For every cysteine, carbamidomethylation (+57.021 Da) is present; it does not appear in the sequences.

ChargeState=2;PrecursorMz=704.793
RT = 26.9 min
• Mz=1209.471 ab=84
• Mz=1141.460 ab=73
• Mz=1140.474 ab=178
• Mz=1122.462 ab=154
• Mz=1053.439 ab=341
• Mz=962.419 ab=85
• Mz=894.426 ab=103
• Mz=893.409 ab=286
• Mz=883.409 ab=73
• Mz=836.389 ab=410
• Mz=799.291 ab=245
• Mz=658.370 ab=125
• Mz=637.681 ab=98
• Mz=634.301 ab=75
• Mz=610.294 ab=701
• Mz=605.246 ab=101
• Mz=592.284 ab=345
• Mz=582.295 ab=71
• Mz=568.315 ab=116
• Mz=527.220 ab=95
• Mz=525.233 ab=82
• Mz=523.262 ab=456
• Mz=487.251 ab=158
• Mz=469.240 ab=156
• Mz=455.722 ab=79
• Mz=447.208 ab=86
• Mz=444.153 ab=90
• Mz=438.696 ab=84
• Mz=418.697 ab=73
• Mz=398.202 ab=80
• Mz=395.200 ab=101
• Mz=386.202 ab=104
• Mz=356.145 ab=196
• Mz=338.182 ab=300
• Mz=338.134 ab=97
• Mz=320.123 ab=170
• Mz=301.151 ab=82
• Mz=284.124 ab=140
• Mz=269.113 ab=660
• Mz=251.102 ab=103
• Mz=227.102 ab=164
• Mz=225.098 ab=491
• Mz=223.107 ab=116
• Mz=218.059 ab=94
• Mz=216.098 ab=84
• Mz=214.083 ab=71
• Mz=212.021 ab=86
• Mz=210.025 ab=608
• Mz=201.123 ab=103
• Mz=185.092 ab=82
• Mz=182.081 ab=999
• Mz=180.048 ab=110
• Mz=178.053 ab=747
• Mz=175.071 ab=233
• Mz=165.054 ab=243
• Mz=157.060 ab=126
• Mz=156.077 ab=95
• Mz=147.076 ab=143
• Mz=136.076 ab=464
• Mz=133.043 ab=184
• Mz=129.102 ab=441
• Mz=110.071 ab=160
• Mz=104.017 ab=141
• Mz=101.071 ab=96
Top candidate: SHLGQSPEGCSSY, 0.99
Modified residues: only the fixed ones
Molecular formula: C57H85N17O23S
Calculated monoisotopic mass: 1407.5725 Da
Intensity explained: 67%
Bonds covered: 10 of 12
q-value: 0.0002
Order not fixed by the main ion series: S1-H2, P7-E8
Peak assignments: 182.081 (y1+), 610.294 (b6+), 269.113 (y2+), 225.098 (b2+), 136.076 (immonium Y), 523.262 (b5+), 836.389 (b8+), 592.284 (b6-H2O+), 1053.439 (b10+), 338.182 (b3+), 893.409 (b9+), 799.291 (y7+), 175.071 (internal SS), 356.145 (y3+), 133.043 (immonium C(cam)), 1140.474 (b11+), 227.102 (internal PE), 110.071 (immonium H), 1122.462 (b11-H2O+), 147.076 (internal SS-CO), 284.124 (internal PEG), 157.060 (internal SS-H2O), 386.202 (internal LGQS), 251.102 (y2-H2O+), 605.246 (b12-H2O++), 395.200 (b4+), 338.134 (y3-H2O+), 101.071 (immonium Q), 527.220 (b10++), 218.059 (internal GC), 444.153 (internal PEGC), 447.208 (b9++), 438.696 (b9-NH3++), 216.098 (internal QS), 185.092 (internal SP), 418.697 (b8++), 582.295 (a6+)

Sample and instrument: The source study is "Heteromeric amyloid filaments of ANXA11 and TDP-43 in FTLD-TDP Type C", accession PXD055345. The sample was obtained from Homo sapiens. The sample: material: prefrontal cortex, sarkosyl-insoluble filament extract; clinical group: FTLD-TDP type C; extract: sarkosyl-insoluble, chymotrypsin digest; fraction: 1. Protein digestion was performed with chymotrypsin. Instrument: Q Exactive Plus, HCD.